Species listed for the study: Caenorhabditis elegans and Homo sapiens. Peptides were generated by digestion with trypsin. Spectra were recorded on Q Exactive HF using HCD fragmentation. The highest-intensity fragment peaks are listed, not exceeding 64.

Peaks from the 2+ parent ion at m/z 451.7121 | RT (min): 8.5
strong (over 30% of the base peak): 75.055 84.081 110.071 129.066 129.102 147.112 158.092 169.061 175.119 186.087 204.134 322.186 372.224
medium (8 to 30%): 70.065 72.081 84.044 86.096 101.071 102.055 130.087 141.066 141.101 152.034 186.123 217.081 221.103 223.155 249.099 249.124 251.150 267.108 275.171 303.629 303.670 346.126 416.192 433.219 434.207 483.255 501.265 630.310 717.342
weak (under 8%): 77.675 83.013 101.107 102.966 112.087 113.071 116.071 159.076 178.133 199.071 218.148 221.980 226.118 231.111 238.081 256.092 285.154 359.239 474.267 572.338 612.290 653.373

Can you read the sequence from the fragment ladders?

A neutral mass of 901.410 Da follows from the precursor at m/z 451.7121 with charge 2+.

Stepping through the y ions from the C-terminus, beginning from water plus a proton (19.018):
y1 147.112: +128.094 = K
y2 204.134: +57.022 = G
y3 275.171: +71.037 = A
y4 372.224: +97.053 = P
y5 501.265: +129.041 = E
y6 630.310: +129.045 = E
y7 717.342: +87.032 = S
From the last y ion to the whole peptide (MH+): 185.07 = tentatively A + N, or G + Q, order unknown

What the steps support is (185.07 Da)SEEPAGK; they leave the rest open.

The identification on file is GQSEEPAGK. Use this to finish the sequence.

185.07 = GQ (calculated 185.080)
Whole peptide: calculated 901.414 Da, measured 901.410.

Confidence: 99%
Peak assignments: 70.065 immonium P | 84.044 immonium E-H2O | 84.081 immonium K-NH3 | 101.071 immonium Q | 101.107 immonium K | 102.055 immonium E | 129.102 y1-H2O | 130.087 y1-NH3 | 147.112 y1 | 158.092 a2 | 169.061 b2-NH3 | 186.087 b2 | 186.123 y2-H2O | 204.134 y2 | 226.118 int. PAG | 256.092 b3-NH3 | 275.171 y3 | 346.126 int. SEE | 372.224 y4 | 483.255 y5-H2O | 501.265 y5 | 630.310 y6 | 717.342 y7